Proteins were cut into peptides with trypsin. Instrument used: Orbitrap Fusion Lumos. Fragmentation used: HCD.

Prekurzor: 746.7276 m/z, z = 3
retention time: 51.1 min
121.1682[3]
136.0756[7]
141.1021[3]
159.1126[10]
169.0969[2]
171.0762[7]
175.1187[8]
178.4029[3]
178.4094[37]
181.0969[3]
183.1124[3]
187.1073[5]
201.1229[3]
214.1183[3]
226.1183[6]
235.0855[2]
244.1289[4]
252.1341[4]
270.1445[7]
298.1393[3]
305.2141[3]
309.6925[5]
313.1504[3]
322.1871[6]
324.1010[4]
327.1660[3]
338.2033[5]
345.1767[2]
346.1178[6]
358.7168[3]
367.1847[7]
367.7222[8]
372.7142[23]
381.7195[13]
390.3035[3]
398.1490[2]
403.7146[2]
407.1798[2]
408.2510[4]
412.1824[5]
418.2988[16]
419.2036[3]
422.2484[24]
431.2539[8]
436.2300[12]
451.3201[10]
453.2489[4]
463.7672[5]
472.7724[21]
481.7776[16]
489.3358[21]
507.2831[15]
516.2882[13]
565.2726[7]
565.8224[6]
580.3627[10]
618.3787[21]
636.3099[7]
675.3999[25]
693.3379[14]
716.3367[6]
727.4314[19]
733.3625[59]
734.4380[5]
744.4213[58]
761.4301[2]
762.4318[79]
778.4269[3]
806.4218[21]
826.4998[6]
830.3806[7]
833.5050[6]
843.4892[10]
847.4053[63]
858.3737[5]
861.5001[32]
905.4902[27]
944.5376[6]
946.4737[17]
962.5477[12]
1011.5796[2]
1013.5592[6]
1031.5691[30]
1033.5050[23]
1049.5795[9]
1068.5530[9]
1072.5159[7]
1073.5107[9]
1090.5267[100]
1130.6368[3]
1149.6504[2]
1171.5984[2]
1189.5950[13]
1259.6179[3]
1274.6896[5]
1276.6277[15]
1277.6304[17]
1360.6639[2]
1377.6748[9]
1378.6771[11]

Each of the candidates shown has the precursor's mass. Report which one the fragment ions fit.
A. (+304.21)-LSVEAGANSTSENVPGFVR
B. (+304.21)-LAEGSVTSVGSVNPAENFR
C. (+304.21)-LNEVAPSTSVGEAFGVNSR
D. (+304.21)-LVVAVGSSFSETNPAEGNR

B
Matches among the b and y ions: 4 for A, 22 for B, 2 for C and 2 for D.

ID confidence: very strong
Peak assignments: internal PA-CO (141.1021) | internal SV-CO (159.1126) | internal PA (169.0969) | y_1 (175.1187) | internal VT-H2O (183.1124) | internal SV (187.1073) | internal VT (201.1229) | internal VN (214.1183) | internal GSV-H2O (226.1183) | internal GSV (244.1289) | internal PAE (298.1393) | tag ion (305.2141) | y_2 (322.1871) | internal GSVT (345.1767) | y_6^2 (367.1847) | a_1 (390.3035) | internal NPAE (412.1824) | b_1 (418.2988) | y_3-NH3 (419.2036) | y_3 (436.2300) | b_2 (489.3358) | y_4 (565.2726) | b_3 (618.3787) | y_5 (636.3099) | b_4 (675.3999) | y_6-NH3 (716.3367) | y_6 (733.3625) | a_5 (734.4380) | b_5-H2O (744.4213) | b_5 (762.4318) | y_7-NH3 (830.3806) | a_6 (833.5050) | b_6-H2O (843.4892) | y_7 (847.4053) | b_6 (861.5001) | b_7-H2O (944.5376) | y_8 (946.4737) | b_7 (962.5477) | b_8-H2O (1031.5691) | y_9 (1033.5050) | b_8 (1049.5795) | y_10-H2O (1072.5159) | y_10-H2O 13C (1073.5107) | y_10 (1090.5267) | b_9-H2O (1130.6368) | y_11 (1189.5950) | b_11-H2O (1274.6896) | y_12 (1276.6277) | y_12 13C (1277.6304) | y_13 (1377.6748) | y_13 13C (1378.6771)